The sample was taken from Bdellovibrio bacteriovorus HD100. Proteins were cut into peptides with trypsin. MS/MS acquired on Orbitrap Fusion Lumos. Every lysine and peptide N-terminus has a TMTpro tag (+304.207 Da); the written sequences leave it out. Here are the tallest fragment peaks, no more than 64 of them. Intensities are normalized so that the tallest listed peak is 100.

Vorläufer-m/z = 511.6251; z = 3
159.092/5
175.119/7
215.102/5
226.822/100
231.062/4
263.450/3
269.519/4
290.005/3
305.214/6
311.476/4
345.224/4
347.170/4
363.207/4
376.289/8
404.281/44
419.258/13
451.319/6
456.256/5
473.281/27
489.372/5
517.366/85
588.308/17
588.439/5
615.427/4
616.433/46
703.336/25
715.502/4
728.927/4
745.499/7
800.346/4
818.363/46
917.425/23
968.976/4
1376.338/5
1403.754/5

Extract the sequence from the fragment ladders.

Precursor neutral mass is 1531.853 Da (m/z 511.6251, charge state 3+).

y fragments, read from the C-terminus, starting with one water and one proton (19.018):
y1 175.119: +156.101 = R
y3 345.224: +170.105 = tentatively A + V, or G + L/I, order unknown
y4 473.281: +128.057 = Q
y5 588.308: +115.027 = D
y6 703.336: +115.028 = D
y7 818.363: +115.027 = D
y8 917.425: +99.062 = V
Gap between the last y ion and the whole peptide (MH+): 615.44 = a gap, not read here

Start at 1.007 (a proton) and follow the b series from the N-terminus:
b1 404.281: +403.274 = V with the terminal +304.21
b2 517.366: +113.085 = L/I
b3 616.433: +99.067 = V
b4 715.502: +99.069 = V

These singly charged ions give only part of the sequence: VLVVDDDQ(170.105 Da)R. L = Leu or Ile.

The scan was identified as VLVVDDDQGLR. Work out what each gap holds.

170.105 Da is GL, whose residues add up to 170.106.
The peptide's calculated mass is 1531.853 Da.

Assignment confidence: 99%
Peaks accounted for:
y1: 175.119
y3: 345.224
y4: 473.281
y5: 588.308
y6: 703.336
y7: 818.363
y8: 917.425
b1: 404.281
b2: 517.366
b3: 616.433
b4: 715.502
y4-NH3: 456.256
y7-H2O: 800.346
a1: 376.289
a2: 489.372
a3: 588.439
int VD: 215.102
int DD: 231.062
intact tag: 305.214